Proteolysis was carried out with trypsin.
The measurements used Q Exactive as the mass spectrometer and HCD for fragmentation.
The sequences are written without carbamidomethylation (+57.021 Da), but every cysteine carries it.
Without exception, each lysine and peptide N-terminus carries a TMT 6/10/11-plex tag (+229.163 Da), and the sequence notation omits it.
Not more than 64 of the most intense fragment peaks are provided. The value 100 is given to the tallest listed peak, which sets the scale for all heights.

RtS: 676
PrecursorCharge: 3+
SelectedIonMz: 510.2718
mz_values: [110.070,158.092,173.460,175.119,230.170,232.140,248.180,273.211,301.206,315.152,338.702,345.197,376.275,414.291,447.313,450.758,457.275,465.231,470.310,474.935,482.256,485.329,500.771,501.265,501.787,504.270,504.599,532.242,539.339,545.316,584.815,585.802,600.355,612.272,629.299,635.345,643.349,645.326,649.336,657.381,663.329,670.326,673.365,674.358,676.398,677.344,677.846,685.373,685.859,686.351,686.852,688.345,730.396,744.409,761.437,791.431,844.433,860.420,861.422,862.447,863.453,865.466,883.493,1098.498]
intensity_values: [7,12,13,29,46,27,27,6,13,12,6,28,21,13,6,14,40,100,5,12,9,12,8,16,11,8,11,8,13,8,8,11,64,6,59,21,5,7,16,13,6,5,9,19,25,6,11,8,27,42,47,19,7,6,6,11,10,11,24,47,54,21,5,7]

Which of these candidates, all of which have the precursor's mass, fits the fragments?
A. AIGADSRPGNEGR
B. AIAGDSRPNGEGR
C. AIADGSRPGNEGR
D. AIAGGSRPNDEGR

C - AIADGSRPGNEGR.

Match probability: 99%
Assigned peaks: y1-NH3 158.09; y1 175.12; tag ion 230.17; y2 232.14; a1 273.21; b1 301.21; y6 2+ 315.15; b2 414.29; b7 2+ 450.76; y9 2+ 465.23; b3 485.33; precursor-H2O 3+ 504.27; precursor-NH3 3+ 504.60; y5 532.24; b10 2+ 584.82; b4 600.36; y6-NH3 612.27; y6 629.30; b11 2+ 649.34; b5 657.38; b12 2+ 677.85; b6 744.41; y11-NH3 1098.50